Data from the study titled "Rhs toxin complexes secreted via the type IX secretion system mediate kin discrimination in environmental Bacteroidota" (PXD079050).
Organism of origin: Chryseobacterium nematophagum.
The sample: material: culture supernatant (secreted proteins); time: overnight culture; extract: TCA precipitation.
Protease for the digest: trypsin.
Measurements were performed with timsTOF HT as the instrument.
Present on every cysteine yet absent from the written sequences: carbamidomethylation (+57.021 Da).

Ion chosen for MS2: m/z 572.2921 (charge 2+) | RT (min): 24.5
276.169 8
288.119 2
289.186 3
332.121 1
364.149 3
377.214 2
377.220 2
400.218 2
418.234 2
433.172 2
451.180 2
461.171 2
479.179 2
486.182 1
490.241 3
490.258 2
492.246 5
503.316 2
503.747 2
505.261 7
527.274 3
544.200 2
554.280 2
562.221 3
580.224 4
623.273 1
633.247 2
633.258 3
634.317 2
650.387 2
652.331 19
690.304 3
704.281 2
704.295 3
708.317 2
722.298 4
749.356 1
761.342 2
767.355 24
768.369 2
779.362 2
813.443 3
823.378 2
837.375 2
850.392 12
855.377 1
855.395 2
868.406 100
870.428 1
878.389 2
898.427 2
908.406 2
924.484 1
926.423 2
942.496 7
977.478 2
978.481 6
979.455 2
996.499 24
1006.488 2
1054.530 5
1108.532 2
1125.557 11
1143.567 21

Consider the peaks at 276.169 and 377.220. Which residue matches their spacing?
Gap of 101.051 observed, consistent with residue mass 101.048 for threonine (T).

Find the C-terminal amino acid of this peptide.
K, lysine.

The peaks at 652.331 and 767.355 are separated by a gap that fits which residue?
A residue mass of 115.027, that of aspartate (D), matches the observed gap of 115.024.

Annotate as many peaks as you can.
289.186 (y3) | 418.234 (y4) | 505.261 (y5) | 652.331 (y6) | 767.355 (y7) | 868.406 (y8) | 996.499 (y9) | 276.169 (b2) | 377.220 (b3) | 492.246 (b4) | 855.395 (b7) | 926.423 (b8) | 400.218 (y4-H2O) | 634.317 (y6-H2O) | 749.356 (y7-H2O) | 850.392 (y8-H2O) | 978.481 (y9-H2O) | 490.241 (y9-NH3++) | 837.375 (b7-H2O) | 908.406 (b8-H2O) | 979.455 (b9-H2O) | 898.427 (a8) | 1143.567 (prec) | 288.119 (internal-SEA) | 364.149 (internal-TDF) | 451.180 (internal-TDFS) | 479.179 (internal-DFSE)

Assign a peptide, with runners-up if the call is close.
FKTDFSEAAK (almost certain)

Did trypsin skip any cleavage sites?
The sequence shows 1: after K2.

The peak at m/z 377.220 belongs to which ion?
You are looking at b3 at m/z 377.220, which corresponds to the first 3 residues (FKT), charge 1+.

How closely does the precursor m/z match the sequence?
The calculated m/z equals 572.2877; accordingly, the error equals +7.7 ppm.